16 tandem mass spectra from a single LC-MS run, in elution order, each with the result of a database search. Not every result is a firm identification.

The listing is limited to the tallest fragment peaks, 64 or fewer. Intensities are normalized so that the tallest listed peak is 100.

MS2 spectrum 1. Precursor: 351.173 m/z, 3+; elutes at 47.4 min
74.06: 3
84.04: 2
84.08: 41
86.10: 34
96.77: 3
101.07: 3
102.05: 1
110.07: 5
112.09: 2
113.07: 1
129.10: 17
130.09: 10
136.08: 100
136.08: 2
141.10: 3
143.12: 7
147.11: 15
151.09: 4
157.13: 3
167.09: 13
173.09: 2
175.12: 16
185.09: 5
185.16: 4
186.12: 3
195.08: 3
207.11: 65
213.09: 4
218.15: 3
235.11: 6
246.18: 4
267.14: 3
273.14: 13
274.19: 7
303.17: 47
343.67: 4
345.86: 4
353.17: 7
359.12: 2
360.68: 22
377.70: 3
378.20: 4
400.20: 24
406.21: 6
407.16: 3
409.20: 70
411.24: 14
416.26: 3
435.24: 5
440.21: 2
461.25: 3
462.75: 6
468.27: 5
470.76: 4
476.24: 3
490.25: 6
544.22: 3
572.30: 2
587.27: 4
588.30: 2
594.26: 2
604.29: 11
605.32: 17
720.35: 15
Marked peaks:
ion	m/z
y_1 +R	175.12
y_2 +V	274.19
y_3 +H	411.24
y_4 +H(cam)	605.32
y_4++	303.17
y_5 +D	720.35
y_5++	360.68
y_6++ +P	409.20
y_6+++	273.14
b_2 +AY	235.11
y_6-H2O++	400.20
a_2	207.11
internal PD-CO	185.09
internal PD	213.09
internal PDH(cam)	407.16
internal PDH(cam)H	544.22
Imm-H	110.07
Imm-R-NH3	112.09
Imm-Y	136.08
Leading candidate: AYPDH(cam)HVR (50%) or AYPDHH(cam)VR (20%)
Localization is not certain.

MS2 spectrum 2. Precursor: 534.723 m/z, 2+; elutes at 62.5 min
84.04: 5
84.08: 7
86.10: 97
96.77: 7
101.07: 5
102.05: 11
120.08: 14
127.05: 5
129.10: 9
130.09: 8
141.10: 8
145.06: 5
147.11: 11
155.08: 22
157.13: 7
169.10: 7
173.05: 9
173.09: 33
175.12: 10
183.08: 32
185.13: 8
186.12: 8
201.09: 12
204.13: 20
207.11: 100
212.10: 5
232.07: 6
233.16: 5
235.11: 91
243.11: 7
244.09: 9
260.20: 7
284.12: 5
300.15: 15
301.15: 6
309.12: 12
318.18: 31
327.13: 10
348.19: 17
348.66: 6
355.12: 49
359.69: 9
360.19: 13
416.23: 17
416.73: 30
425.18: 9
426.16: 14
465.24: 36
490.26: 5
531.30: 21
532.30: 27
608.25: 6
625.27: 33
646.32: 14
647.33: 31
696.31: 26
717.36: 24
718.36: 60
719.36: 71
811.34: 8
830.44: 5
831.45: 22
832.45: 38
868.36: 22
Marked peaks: none
Leading candidate: unassigned

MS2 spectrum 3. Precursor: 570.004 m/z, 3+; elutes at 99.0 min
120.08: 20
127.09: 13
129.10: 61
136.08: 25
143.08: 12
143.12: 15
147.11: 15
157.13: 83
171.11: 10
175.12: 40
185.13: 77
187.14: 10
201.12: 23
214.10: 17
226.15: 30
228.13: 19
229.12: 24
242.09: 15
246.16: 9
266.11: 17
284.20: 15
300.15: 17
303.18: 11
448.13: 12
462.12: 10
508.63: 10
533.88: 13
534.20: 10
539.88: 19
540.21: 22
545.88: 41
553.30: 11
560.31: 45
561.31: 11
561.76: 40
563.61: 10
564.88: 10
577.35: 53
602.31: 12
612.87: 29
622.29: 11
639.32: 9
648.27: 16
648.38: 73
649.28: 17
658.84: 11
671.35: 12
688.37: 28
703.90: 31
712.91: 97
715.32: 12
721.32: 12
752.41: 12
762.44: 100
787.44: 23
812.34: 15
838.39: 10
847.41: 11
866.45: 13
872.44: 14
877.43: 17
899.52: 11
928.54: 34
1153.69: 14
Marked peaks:
ion	m/z
y_1 +K	147.11
y_8	928.54
y_10 +PK	1153.69
y_10++	577.35
y_11++ +A	612.87
y_12++ +A	648.38
y_13++ +E	712.91
y_14++ +V	762.44
y_14+++	508.63
b_2 +AL	185.13
b_3 +V	284.20
y_1-H2O	129.10
y_13-H2O++	703.90
a_2	157.13
internal AA	143.08
internal GI-CO	143.12
internal GI	171.11
internal IS	201.12
internal PK	226.15
internal VE	229.12
internal VEA	300.15
Leading candidate: ALVEAAPKPIK(cam)EGISK (30%) or ALVEAAPKPIKE(cam)GISK (5%)
Localization is not certain.

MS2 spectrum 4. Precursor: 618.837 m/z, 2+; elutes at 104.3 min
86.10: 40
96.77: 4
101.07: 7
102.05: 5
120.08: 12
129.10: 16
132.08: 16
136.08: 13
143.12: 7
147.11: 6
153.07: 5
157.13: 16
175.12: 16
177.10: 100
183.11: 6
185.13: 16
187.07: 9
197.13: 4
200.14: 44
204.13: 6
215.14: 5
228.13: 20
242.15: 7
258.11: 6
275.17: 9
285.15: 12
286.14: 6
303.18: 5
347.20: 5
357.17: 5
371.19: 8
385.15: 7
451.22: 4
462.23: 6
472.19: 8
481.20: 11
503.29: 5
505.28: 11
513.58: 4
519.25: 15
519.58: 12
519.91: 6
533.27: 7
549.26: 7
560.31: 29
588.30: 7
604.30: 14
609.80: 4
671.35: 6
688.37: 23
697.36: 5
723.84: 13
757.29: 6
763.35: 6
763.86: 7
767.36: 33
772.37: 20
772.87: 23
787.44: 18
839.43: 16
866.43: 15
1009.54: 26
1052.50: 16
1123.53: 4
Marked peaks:
ion	m/z
y_1 +K	147.11
y_2 +G	204.13
y_3 +A	275.17
y_6 +H(cam)ID	697.36
y_8 +AA	839.43
y_10 +GI	1009.54
y_10++	505.28
b_2 +NI	228.13
b_3 +G	285.15
y_1-H2O	129.10
a_2	200.14
internal GIA	242.15
internal IDAG	357.17
Imm-L/I	86.10
Leading candidate: NIGIAAH(cam)IDAGK (70%)

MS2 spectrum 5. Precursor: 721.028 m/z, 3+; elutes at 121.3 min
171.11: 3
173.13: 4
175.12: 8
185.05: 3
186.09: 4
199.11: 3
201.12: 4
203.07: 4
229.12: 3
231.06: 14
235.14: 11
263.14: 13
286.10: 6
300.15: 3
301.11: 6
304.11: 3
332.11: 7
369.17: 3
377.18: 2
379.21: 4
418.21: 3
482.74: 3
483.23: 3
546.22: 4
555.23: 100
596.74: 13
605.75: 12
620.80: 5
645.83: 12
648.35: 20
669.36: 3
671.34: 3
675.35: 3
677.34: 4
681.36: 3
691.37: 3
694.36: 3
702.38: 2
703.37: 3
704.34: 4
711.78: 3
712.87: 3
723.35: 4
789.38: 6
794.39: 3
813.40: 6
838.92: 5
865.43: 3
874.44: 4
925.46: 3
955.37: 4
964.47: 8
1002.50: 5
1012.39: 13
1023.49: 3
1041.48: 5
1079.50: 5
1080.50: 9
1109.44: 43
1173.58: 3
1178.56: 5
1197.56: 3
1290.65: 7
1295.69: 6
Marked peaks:
ion	m/z
y_1 +R	175.12
y_6	723.35
y_7 +A	794.39
y_8 +A	865.43
y_10 +SA	1023.49
y_13 +PIG	1290.65
y_13++	645.83
y_16++ +DTA	789.38
y_17++ +V	838.92
y_18++ +A	874.44
b_2 +GQ	186.09
b_3 +D	301.11
Leading candidate: GQDLAVDTAPIGSAAAGPH(cam)AER (60%) or GQDLAVDTAPIGSAAAGPHAE(cam)R (15%)
Localization is not certain.

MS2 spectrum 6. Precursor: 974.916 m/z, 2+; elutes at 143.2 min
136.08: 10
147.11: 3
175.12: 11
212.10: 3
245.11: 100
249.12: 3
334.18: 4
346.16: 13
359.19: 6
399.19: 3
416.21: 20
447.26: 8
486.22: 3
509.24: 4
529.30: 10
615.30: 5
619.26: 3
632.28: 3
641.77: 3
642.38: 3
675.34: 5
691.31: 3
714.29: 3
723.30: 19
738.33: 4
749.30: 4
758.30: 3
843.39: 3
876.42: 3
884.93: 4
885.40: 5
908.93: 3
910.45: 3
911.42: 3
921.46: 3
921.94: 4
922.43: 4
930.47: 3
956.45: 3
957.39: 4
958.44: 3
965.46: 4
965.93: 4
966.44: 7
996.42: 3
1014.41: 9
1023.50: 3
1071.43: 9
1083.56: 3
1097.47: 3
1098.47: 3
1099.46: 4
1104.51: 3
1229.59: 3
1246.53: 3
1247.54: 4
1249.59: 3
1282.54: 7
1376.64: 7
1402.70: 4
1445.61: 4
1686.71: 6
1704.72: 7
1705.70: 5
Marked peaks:
ion	m/z
y_2 +PE	245.11
y_3 +T	346.16
b_4	509.24
b_6 +TQ	738.33
b_7 +M(ox)	885.40
b_8 +E	1014.41
b_9 +G	1071.43
b_11 +PN	1282.54
b_12 +Y	1445.61
b_15 +SAT	1704.72
y_4-H2O	399.19
y_5-H2O	486.22
b_8-H2O	996.42
b_15-H2O	1686.71
prec-H2O++	965.93
internal PN	212.10
Imm-Y	136.08
Leading candidate: FPYTTQM(ox)EGPNYSATPE (98%)
Calculated monoisotopic mass: 1947.8197 Da; Intensity explained: 47%; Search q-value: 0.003; Order taken from the database: F1-T4, T5-Q6, P10-N11, S13-A14, P16-E17

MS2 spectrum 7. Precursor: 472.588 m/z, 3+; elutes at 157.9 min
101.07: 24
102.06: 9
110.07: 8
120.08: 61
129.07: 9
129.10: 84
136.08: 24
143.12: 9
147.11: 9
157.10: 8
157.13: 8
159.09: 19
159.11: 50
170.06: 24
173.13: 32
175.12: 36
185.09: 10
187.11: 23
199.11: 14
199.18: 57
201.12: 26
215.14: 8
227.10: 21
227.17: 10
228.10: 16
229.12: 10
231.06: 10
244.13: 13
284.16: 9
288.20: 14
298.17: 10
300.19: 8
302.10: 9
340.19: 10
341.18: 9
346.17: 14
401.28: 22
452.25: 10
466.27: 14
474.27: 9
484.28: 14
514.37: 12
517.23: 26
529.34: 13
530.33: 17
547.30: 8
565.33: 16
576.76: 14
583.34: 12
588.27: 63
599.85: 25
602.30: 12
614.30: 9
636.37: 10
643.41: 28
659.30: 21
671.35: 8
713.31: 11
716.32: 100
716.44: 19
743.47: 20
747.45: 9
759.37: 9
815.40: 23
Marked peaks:
ion	m/z
y_1 +R	175.12
y_5	517.23
y_6 +A	588.27
y_7 +A	659.30
y_8 +G	716.32
y_9 +V	815.40
b_2 +SV	187.11
b_3 +I	300.19
b_5-H2O	484.28
b_6-H2O	583.34
a_2	159.11
Leading candidate: SVITTVVGAAD(-h2o)SASR (40%) or SVITTVVGAADSAS(-h2o)R (25%) or SVITTVVGAADS(-h2o)ASR (25%)
Localization is not certain.

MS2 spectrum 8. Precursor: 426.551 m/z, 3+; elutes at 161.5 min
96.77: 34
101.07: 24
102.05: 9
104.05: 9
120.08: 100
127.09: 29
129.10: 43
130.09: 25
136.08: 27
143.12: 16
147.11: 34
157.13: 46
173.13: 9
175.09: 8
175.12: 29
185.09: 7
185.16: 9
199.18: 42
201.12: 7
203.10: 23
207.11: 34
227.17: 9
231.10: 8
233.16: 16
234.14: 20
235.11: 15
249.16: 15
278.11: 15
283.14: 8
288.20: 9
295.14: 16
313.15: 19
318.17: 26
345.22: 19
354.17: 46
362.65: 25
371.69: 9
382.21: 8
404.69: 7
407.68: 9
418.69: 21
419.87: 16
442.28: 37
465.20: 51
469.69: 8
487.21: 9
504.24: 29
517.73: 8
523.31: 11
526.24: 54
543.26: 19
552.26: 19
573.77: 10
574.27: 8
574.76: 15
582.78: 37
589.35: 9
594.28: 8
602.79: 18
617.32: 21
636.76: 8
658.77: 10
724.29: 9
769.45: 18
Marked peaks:
ion	m/z
y_1 +R	175.12
y_2 +L	288.20
y_3 +G	345.22
y_4 +P	442.28
y_6 +DE(ca)	724.29
y_6++	362.65
y_8++ +VD	469.69
y_9++ +L	526.24
y_10++ +L	582.78
b_2 +LL	227.17
y_10-H2O++	573.77
y_10-NH3++	574.27
a_2	199.18
Leading candidate: LLLVDDEPGLR + a calcium ion in place of two protons (+37.947 Da) (site open) (90%)

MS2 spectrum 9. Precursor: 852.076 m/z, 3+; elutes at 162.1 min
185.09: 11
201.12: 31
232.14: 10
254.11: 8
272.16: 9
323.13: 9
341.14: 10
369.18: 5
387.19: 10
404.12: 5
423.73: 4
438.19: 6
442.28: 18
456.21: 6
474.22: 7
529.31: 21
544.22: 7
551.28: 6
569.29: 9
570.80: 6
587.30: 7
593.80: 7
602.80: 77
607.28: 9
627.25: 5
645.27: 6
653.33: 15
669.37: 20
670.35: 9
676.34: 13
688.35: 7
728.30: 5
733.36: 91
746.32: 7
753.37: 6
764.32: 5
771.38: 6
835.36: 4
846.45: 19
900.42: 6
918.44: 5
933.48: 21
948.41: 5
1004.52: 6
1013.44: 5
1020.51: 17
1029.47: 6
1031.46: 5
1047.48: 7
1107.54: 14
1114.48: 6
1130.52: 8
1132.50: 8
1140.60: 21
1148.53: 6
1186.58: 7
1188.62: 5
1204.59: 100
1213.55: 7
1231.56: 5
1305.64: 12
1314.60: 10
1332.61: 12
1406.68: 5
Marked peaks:
ion	m/z
y_2 +GR	232.14
y_6	688.35
b_2 +TV	201.12
b_3 +A	272.16
b_4 +D	387.19
b_4-H2O	369.18
Leading candidate: TVADEAMTDLGIGVM(ox)TLERDGQGR at M+3 (45%) or TVADEAM(ox)TDLGIGVMTLERDGQGR at M+3 (40%)
Localization is not certain.

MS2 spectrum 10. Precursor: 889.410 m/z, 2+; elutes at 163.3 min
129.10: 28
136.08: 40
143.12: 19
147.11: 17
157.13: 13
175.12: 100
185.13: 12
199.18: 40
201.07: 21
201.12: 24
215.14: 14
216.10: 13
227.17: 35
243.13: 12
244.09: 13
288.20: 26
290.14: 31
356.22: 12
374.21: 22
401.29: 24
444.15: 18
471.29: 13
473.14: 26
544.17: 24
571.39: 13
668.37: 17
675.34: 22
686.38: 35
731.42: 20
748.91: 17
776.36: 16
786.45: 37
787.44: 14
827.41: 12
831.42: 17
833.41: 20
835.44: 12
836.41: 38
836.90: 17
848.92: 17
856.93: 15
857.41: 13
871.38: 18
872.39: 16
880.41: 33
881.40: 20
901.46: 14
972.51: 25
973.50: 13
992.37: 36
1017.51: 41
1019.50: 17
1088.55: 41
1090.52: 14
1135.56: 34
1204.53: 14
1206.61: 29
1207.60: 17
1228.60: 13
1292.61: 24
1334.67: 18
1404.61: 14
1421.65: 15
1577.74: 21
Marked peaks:
ion	m/z
y_1 +R	175.12
y_3 +AQ	374.21
y_7	786.45
y_8 +D	901.46
y_9 +A	972.51
y_10 +Y	1135.56
y_11 +A	1206.61
y_13 +GA	1334.67
b_4	444.15
b_10	992.37
b_12 +VL	1204.53
b_14 +AE	1404.61
b_2-H2O	201.07
prec-CH4SO++	857.41
prec-H2O++	880.41
Imm-Y	136.08
Leading candidate: M(ox)ANE(-h2o)GAAYADVLAEAQR (50%)

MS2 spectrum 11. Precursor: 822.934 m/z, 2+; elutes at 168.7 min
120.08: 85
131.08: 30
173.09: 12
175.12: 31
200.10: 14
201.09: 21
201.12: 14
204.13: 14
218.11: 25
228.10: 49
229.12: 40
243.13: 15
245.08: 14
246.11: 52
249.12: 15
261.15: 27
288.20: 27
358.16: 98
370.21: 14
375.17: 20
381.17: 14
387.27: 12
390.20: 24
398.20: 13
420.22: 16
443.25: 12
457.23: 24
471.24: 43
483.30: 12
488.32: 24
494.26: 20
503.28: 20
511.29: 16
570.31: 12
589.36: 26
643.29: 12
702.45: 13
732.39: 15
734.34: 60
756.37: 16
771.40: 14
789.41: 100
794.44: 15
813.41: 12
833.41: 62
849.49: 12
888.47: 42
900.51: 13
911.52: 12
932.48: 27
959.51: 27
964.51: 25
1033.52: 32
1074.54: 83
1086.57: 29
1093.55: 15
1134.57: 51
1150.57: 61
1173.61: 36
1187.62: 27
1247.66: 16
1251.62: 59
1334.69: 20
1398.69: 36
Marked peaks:
ion	m/z
y_2 +GK	204.13
y_3 +G	261.15
y_4 +E	390.20
y_5 +I	503.28
y_9	959.51
y_10 +D	1074.54
y_11 +V	1173.61
b_2 +SL	201.12
b_10-CH4SO	964.51
Leading candidate: SLGNVVDPM(ox)VIIEGGK at M+1 (75%) or SLGN(deam)VVDPM(ox)VIIEGGK (10%)
A deamidated peptide is hard to tell from a heavier isotope of the unmodified one.

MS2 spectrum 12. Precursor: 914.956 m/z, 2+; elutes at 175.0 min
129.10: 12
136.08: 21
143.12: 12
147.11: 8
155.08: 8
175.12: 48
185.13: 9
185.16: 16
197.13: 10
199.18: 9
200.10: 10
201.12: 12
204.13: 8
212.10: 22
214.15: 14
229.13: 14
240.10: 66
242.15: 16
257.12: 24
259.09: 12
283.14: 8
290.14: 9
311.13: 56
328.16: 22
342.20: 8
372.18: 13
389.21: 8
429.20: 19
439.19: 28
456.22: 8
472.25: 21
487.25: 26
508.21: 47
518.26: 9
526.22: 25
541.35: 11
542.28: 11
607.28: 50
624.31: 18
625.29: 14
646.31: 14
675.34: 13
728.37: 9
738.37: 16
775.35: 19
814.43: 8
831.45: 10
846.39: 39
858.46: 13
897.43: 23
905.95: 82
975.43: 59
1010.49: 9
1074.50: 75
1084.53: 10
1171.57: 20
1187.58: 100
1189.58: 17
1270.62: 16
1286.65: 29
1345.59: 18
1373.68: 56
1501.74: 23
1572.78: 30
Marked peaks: none
Leading candidate: no peptide assigned

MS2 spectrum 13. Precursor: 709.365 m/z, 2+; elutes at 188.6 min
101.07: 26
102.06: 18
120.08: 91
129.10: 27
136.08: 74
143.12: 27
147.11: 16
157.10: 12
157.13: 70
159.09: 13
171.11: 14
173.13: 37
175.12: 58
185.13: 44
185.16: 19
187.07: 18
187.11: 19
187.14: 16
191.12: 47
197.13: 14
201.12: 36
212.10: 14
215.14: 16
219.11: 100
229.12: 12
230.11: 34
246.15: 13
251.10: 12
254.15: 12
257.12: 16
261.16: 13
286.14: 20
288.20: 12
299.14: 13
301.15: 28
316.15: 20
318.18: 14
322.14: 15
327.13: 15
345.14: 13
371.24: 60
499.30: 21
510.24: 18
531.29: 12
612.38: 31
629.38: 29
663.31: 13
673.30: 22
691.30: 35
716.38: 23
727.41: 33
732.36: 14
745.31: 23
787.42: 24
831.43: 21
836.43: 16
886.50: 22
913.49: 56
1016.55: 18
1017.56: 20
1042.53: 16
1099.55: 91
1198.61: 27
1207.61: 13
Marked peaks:
ion	m/z
y_1 +R	175.12
y_3 +PV	371.24
y_4 +Q	499.30
y_5 +L	612.38
y_6 +D	727.41
y_7 +W	913.49
y_8 +E	1042.53
y_9 +G	1099.55
y_10 +V	1198.61
b_2 +FA	219.11
b_3 +V	318.18
a_2	191.12
internal VGE	286.14
Imm-Q	101.07
Imm-E	102.06
Imm-F	120.08
Imm-W	159.09
Leading candidate: FAVGEWDLQPVR at M+1 (99%)
Calculated monoisotopic mass: 1415.7197 Da; Intensity explained: 41%; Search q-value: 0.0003; Order taken from the database: F1-A2, P10-V11

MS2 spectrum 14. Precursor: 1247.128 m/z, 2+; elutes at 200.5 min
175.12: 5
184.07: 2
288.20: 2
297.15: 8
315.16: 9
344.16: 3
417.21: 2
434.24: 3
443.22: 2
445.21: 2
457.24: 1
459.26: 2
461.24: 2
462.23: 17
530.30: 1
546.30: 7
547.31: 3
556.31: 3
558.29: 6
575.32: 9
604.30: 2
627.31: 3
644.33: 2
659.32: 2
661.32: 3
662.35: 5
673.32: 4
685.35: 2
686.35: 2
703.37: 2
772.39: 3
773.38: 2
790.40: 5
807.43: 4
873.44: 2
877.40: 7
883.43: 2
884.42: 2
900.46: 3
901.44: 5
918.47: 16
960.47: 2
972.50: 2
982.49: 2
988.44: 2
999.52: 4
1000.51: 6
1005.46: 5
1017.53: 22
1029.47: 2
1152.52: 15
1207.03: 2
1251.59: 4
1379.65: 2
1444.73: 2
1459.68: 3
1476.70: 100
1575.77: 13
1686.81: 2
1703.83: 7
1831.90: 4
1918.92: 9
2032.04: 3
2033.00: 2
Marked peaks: none
Leading candidate: no peptide assigned

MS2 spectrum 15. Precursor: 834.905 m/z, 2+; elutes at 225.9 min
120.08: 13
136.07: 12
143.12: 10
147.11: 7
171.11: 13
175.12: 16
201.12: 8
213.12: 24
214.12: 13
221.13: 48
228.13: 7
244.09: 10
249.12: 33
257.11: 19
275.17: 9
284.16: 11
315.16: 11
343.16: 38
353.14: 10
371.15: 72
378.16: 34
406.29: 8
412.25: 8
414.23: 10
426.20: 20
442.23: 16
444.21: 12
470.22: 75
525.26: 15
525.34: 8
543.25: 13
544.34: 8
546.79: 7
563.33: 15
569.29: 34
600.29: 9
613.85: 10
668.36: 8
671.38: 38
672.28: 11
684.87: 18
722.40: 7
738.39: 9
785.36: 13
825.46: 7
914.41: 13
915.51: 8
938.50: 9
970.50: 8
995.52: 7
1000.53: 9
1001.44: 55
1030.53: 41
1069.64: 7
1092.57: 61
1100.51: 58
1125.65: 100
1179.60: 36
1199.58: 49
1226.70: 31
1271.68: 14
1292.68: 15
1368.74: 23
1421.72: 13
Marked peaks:
ion	m/z
y_1 +R	175.12
y_5	672.28
y_6 +L	785.36
y_7 +E	914.41
y_8 +S	1001.44
y_9 +V	1100.51
y_10 +V	1199.58
y_10++	600.29
b_2 +(fo)-DL	257.11
b_3 +N	371.15
b_4 +V	470.22
b_5 +V	569.29
b_6 +V	668.36
b_3-H2O	353.14
a_3	343.16
a_4	442.23
internal NVVV	412.25
Leading candidate: (fo)-DLNVVVSELEAC(cam)HR (75%)

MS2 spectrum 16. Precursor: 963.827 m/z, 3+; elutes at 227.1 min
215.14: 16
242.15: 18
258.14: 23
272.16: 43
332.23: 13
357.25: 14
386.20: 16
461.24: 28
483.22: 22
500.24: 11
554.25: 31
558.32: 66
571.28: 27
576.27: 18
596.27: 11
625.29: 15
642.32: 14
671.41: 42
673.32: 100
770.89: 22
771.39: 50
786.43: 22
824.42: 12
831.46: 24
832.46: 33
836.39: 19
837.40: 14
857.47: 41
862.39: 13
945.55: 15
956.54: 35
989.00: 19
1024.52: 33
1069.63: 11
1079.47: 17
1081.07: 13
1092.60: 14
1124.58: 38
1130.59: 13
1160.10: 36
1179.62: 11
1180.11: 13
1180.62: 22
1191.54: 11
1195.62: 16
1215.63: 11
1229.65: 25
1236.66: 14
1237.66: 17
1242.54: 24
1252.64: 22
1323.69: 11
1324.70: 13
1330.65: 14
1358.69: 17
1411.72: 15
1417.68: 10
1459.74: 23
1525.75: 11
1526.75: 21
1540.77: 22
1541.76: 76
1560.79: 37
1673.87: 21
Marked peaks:
ion	m/z
y_2 +K(cam)K	332.23
y_4 +PE	558.32
y_5 +L	671.41
y_6 +D	786.43
y_7 +A	857.47
y_8 +V	956.54
y_9 +I	1069.63
y_10 +C(cam)	1229.65
y_11 +E	1358.69
y_12 +T	1459.74
y_13 +T	1560.79
y_14 +L	1673.87
y_17++ +GM(ox)V	989.00
y_18++ +A	1024.52
y_19++ +I	1081.07
y_20++ +S	1124.58
y_21++ +A	1160.10
y_22++ +A	1195.62
y_23++ +N	1252.64
b_3 +SGL	258.14
b_4 +Q	386.20
b_5 +N	500.24
b_6 +A	571.28
b_7 +A	642.32
b_5-NH3	483.22
b_6-NH3	554.25
b_7-NH3	625.29
b_9-H2O	824.42
internal LT	215.14
internal LQ	242.15
internal ASI	272.16
internal M(ox)VLT	461.24
Leading candidate: SGLQNAASIAGM(ox)VLTTEC(cam)IVADLPEK(cam)K (70%)

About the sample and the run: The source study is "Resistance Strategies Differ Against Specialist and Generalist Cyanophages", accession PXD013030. Experimental condition: organism: Synechococcus; treatment: cyanophage infection. Peptides were generated by digestion with trypsin. Setup: Q Exactive, HCD.